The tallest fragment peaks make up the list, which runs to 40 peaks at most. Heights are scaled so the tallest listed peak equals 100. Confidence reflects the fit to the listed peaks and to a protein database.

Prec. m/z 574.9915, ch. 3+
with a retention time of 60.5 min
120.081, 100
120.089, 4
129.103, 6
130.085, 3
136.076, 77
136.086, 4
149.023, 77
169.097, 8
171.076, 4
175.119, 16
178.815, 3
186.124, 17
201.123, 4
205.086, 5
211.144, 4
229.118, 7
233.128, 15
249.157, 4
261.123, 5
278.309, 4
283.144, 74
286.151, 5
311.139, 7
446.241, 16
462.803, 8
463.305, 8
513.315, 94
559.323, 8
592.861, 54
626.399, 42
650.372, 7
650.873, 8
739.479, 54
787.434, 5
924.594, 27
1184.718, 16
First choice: FYIDPYK[Carbamidomethyl]LLPLQR [highly likely]
Mass error: +1.3 ppm
Intensity explained: 82%
Backbone bonds with an ion: 8 of 12
Neutral mass: 1721.953 Da
Stretches of unproven order: F1-Y2, P5-Y6, P10-Q12
Interpreted peaks: 120.081 Imm-F, 136.076 Imm-Y, 175.119 y_1, 201.123 internal ID-CO, 211.144 internal LP, 229.118 internal ID, 233.128 internal PY-CO, 261.123 internal PY, 283.144 a_2, 286.151 y_2-NH3, 311.139 b_2, 446.241 internal PYK[Carbamidomethyl], 462.803 y_7++, 463.305 y_7++ iso1, 513.315 y_4, 559.323 internal PYK[Carbamidomethyl]L, 592.861 y_9++, 626.399 y_5, 650.372 y_10++, 650.873 y_10++ iso1, 739.479 y_6, 924.594 y_7, 1184.718 y_9

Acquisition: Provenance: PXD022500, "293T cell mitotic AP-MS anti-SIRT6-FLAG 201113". The sample material stems from Homo sapiens. Recorded for this sample: strain: HEK293T; material: cells; treatment: paclitaxel (mitotic arrest); time: mitosis; medium: DMEM with 10% fetal bovine serum; extract: anti-FLAG immunoprecipitation, in-gel digest. Cleavage enzyme: trypsin. Which instrument and fragmentation? Q Exactive HF and HCD.